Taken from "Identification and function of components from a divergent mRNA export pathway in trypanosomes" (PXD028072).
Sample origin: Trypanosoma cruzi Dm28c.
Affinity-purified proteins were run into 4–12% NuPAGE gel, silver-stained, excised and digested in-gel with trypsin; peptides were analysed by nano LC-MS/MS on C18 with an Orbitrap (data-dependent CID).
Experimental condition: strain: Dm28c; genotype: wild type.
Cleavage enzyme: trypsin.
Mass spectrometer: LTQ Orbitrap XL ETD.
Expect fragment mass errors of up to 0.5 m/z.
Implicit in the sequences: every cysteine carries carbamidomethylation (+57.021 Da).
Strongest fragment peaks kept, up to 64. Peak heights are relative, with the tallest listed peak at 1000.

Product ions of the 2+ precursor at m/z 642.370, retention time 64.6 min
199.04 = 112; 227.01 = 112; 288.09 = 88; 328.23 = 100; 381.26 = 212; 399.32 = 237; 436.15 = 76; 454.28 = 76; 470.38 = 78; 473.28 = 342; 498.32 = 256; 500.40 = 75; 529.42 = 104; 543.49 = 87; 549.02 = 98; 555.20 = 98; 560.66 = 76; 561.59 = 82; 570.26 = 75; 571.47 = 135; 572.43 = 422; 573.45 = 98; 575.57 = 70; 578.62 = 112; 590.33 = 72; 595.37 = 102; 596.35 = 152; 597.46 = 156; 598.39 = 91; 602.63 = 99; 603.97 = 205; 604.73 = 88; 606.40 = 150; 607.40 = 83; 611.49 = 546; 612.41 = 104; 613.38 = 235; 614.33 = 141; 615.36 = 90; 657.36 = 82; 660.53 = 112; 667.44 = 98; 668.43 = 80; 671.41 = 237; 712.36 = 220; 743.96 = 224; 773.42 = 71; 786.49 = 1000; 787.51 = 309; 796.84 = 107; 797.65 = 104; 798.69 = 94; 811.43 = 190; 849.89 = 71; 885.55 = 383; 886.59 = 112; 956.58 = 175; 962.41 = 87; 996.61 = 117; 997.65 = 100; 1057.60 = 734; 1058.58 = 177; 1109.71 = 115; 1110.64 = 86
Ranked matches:
#1 (+26.02)-TVTAVDVVNALR, high, 85%
Share of listed intensity explained: 58%
Backbone bonds with an ion: 9 of 11
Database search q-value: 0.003
Source protein: Histone H4 (TCDM_13771, V5BAE8)
Protein positions: 79-90
Organism: Trypanosoma cruzi
Observed mass: 1282.725 Da
Marked peaks: y2 at 288.09, b3 at 328.23, b4-H2O at 381.26, b4 at 399.32, a5 at 470.38, y4 at 473.28, b5 at 498.32, y10 2+ at 529.42, y5 at 572.43, y5 iso1 at 573.45, b6-H2O at 595.37, b6 at 613.38, y6 at 671.41, b7 at 712.36, y7 at 786.49, y7 iso1 at 787.51, b8 at 811.43, y8 at 885.55, y8 iso1 at 886.59, y9 at 956.58, b10 at 996.61, y10 at 1057.60, y10 iso1 at 1058.58, b11 at 1109.71, b11 iso1 at 1110.64